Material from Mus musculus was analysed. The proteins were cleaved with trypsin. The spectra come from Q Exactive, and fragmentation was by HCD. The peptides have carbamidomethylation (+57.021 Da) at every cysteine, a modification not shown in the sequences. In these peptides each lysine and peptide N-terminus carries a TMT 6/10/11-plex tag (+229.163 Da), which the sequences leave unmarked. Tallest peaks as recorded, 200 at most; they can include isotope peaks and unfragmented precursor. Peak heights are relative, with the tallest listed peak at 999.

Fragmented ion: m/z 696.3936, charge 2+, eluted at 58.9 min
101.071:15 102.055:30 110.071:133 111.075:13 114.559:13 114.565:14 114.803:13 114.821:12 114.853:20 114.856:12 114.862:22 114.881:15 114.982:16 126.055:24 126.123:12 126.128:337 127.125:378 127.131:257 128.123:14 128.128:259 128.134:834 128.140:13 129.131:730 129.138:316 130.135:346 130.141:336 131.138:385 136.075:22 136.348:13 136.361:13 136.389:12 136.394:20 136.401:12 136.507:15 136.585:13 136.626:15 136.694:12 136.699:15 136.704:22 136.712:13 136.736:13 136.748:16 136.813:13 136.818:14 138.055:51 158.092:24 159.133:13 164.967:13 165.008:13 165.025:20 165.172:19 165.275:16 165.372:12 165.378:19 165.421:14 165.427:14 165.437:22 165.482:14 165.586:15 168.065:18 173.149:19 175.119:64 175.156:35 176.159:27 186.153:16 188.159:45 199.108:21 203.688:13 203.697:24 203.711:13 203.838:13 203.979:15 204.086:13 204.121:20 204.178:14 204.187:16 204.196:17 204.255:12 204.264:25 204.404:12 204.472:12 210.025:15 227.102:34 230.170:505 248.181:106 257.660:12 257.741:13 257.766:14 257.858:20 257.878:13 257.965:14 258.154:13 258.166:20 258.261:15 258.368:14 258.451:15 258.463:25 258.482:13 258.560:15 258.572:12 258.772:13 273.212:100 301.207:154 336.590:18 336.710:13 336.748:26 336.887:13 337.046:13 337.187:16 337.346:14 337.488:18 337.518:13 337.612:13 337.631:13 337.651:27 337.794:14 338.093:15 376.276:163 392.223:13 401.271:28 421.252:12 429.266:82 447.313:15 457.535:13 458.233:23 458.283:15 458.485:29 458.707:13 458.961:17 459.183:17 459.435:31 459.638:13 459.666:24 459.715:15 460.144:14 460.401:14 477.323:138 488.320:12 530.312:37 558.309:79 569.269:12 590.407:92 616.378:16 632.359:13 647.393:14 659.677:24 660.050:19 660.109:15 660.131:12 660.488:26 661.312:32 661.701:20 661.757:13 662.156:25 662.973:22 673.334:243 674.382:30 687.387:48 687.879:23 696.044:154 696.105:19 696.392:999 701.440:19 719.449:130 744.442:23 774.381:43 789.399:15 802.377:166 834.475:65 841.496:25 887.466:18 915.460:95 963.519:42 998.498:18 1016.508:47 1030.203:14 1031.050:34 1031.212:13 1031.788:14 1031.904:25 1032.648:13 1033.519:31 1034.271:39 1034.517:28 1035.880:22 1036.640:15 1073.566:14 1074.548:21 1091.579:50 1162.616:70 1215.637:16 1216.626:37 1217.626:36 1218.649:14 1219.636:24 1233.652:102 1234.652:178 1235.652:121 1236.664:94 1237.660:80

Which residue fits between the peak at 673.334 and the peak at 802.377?
The step is 129.043; glutamate (E) has residue mass 129.043 and matches it.

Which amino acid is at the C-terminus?
That is lysine (K).

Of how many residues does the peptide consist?
The peptide has 8 residues.

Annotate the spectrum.
p 2+ 696.39
tag reporter 128.13
tag reporter 129.13
intact tag 230.17
tag reporter 131.14
tag reporter 127.13
tag reporter 130.14
tag reporter 126.13
tag reporter 130.14
tag reporter 129.14
tag reporter 128.13
tag reporter 127.13
b(4) 673.33
b(5) 802.38
y(1) 376.28
b(1) 301.21
y(2) 477.32
y(4) 719.45
a(1) 273.21
b(6) 915.46
y(3) 590.41
b(2) 429.27
b(3) 558.31
y(5) 834.48
y(7) 1091.58
p-H2O 2+ 687.39
b(7) 1016.51
a(5) 774.38
y(6) 963.52
a(3) 530.31
E immonium 102.06
a(2) 401.27
p-NH3 2+ 687.88
y(7)-NH3 1074.55
y(4)-H2O 701.44
b(7)-H2O 998.50
a(6) 887.47
Q immonium 101.07
y(7)-H2O 1073.57
tag reporter 128.12
tag reporter 128.14
tag reporter 126.12

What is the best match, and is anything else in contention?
{"AQEDELTK": "high, 99%"}